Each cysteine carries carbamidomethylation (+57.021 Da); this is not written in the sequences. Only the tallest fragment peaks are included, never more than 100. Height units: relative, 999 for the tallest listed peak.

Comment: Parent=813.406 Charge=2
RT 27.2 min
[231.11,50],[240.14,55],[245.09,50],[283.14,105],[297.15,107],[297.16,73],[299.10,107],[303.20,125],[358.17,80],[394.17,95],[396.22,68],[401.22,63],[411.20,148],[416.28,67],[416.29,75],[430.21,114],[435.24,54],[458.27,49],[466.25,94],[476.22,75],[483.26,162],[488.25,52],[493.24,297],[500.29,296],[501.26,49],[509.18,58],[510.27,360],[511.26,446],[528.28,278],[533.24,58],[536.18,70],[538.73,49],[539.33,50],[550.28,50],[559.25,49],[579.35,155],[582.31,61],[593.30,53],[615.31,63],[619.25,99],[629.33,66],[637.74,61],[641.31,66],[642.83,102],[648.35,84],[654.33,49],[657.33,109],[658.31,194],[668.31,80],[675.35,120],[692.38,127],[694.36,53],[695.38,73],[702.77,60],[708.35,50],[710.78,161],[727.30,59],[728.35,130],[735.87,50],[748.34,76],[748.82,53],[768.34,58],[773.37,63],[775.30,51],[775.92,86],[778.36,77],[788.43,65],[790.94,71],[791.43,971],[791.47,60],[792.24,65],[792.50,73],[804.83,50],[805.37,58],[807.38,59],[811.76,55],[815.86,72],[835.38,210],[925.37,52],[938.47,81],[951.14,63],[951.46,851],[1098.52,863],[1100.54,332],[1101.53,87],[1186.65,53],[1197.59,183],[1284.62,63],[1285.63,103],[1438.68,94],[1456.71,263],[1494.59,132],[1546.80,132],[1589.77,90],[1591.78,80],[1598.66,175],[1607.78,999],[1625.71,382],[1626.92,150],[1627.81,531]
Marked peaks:
303.20  y3 +VGK
416.28  y4 +L
579.35  y5 +Y
791.43  y7 +PD
396.22  y7++
951.46  y8 +C
1098.52  y9 +F
1197.59  y10 +V
1284.62  y11 +S
728.35  y13++ +GN
528.28  b6
675.35  b7 +F
835.38  b8 +C
1438.68  y13-NH3
411.20  b5-H2O
510.27  b6-H2O
511.26  b6-NH3
657.33  b7-H2O
658.31  b7-NH3
500.29  a6
807.38  a8
358.17  int GNSV
536.18  int CPDY
Putative IDs:
- GLGNSVFCPDYLVGK | 99%
Matched intensity: 42% | Cleavages seen: 9 of 14 | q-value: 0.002 | Residues whose order the peaks leave open: G1-L2, G3-N4, P9-D10, V13-K15

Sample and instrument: Digestion of the proteins employed trypsin. The mass spectrometer was timsTOF Pro.